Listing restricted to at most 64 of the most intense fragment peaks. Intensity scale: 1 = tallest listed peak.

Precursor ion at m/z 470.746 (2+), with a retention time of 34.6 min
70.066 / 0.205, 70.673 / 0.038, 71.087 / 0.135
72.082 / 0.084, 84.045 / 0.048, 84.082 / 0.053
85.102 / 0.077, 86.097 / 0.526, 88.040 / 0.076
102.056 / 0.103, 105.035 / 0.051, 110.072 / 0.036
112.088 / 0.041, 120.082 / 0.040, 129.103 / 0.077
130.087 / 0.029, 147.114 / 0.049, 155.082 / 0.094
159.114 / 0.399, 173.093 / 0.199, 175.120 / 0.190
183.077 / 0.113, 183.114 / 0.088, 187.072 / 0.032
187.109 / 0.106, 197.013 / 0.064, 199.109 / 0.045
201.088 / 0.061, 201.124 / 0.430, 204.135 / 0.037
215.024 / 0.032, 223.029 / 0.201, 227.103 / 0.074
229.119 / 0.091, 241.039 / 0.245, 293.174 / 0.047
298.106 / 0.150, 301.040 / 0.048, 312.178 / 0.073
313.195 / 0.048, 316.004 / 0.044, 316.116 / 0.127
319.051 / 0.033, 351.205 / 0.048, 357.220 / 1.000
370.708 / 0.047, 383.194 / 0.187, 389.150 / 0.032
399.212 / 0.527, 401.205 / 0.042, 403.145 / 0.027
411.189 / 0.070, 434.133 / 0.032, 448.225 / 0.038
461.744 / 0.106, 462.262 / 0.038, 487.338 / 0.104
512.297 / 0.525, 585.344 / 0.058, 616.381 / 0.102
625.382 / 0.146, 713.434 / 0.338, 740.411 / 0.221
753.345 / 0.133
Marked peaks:
175.120,y1
312.178,y2
399.212,y3
512.297,y4
625.382,y5
313.195,y5 2+
740.411,y6
370.708,y6 2+
201.088,b2
316.116,b3
183.077,b2-H2O
298.106,b3-H2O
411.189,b4-H2O
102.056,a1
173.093,a2
461.744,prec-H2O 2+
84.045,imm. E-H2O
86.097,imm. L/I
88.040,imm. D
110.072,imm. H
112.088,imm. R-NH3
Plausible peptides:
* EADIISHR (prob. 0.99)
Modified residues: none | Monoisotopic mass: 939.4774 Da | Cleavages seen: 6 of 7 | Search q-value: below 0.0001 | Neutral mass: 939.477 Da | Order taken from the database: E1-A2

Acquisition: The proteins had been digested by trypsin. These spectra were measured on Q Exactive.